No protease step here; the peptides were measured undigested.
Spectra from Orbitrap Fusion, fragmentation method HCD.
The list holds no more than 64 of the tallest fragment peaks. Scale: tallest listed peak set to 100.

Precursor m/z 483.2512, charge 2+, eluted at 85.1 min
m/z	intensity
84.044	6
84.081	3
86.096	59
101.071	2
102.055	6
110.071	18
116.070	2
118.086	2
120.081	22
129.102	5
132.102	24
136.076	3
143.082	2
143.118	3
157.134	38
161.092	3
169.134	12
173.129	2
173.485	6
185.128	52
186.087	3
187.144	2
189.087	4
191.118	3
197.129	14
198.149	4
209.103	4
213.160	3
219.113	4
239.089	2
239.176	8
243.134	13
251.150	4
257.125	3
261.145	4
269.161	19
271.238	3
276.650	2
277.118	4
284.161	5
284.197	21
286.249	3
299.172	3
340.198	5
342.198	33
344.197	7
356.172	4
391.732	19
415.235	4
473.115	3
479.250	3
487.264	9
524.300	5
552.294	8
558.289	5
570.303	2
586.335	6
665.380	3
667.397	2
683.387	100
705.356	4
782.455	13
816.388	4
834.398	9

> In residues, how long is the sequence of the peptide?
9 residues long.

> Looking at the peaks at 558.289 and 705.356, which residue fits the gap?
A difference of 147.067 is observed; it matches phenylalanine (F), residue mass 147.068.

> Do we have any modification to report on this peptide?
Nope.

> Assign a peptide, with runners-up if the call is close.
STIGQAFEL, probability 99%

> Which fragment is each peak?
- immonium L/I, 86.096
- y1, 132.102
- immonium F, 120.081
- y2-H2O, 243.134
- b8, 834.398
- immonium E-H2O, 84.044
- immonium E, 102.055
- b3-H2O, 284.161
- b6, 558.289
- y2, 261.145
- b8-H2O, 816.388
- b2, 189.087
- b7, 705.356
- y4, 479.250
- IGQ internal, 299.172
- GQA internal, 257.125
- a2, 161.092
- immonium Q, 101.071

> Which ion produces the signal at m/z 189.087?
The annotation at m/z 189.087 is b2, which stands for the first 2 residues (ST), charge 1+.

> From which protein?
SHC-transforming protein 1 (SHC1, P29353), residues 302 to 310 (other genes whose proteins hold it: 1).